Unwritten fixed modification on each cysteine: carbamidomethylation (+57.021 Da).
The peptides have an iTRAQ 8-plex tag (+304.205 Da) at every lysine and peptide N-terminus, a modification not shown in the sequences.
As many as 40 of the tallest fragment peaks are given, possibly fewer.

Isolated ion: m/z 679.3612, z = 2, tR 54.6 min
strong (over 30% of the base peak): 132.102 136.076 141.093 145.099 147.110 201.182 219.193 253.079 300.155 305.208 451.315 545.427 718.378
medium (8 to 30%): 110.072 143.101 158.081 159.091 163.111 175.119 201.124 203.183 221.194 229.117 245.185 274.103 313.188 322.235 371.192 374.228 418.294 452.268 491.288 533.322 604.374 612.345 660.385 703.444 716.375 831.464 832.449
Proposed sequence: unknown
Measured neutral mass: 1356.708 Da

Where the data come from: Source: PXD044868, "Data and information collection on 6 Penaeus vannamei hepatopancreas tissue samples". This one is from Penaeus vannamei. The digest was prepared with trypsin. Data were collected on Q Exactive HF.